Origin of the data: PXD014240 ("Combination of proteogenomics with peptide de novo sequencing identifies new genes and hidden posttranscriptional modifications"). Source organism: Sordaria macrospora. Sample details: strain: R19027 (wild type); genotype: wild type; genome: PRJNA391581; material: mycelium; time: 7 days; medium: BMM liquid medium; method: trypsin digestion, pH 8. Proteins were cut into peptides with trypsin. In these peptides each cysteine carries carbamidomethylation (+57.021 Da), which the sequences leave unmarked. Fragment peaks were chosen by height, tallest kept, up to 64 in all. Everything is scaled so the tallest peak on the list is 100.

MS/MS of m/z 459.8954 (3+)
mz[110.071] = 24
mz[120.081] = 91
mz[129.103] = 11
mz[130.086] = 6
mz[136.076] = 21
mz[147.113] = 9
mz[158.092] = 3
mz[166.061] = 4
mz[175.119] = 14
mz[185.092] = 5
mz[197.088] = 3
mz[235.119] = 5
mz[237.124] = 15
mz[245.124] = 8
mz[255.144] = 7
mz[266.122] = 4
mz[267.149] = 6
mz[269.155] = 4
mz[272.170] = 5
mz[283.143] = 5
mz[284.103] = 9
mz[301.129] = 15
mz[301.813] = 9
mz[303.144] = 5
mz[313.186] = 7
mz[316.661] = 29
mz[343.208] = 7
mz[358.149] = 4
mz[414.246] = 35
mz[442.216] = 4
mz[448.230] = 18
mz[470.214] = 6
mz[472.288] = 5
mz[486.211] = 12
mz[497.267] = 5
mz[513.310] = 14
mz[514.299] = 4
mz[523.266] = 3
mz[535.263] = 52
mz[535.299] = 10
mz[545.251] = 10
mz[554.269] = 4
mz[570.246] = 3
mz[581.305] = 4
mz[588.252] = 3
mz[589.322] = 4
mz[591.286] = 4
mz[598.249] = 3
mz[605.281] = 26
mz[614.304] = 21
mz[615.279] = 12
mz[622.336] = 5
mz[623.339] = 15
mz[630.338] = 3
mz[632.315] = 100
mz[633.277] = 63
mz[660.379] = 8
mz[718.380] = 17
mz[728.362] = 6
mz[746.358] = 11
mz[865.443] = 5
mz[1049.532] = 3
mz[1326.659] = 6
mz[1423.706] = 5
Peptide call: YHGAGFLPSWSR
How sure: 0.99
Could also be: none found
PTMs: none | Chemical formula: C65H88N18O16 | Calculated monoisotopic mass: 1376.6626 Da | Backbone bonds with an ion: 8 of 11 | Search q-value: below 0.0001 | From protein: Importin N-terminal domain-containing protein (SMACR_03526, A0A8S9A677) | Position in protein: 857-868 | Measured neutral mass: 1376.664 Da | Residues whose order the peaks leave open: Y1-H2, A4-G5, W10-S11
Matched peaks: 175.119 y1; 448.230 y3; 535.263 y4; 632.315 y5; 316.661 y5++; 301.129 b2; 358.149 b3; 486.211 b5; 633.277 b6; 746.358 b7; 158.092 y1-NH3; 245.124 y2-NH3; 614.304 y5-H2O; 605.281 a6; 185.092 PS internal; 266.122 HGA internal; 110.071 immonium H; 120.081 immonium F; 136.076 immonium Y
Likely co-fragmented peptide: KLSANFGFVAAPR/3 at m/z 459.93, with 272.170 y2; 343.208 y3; 414.246 y4; 514.299 b5; 660.379 y6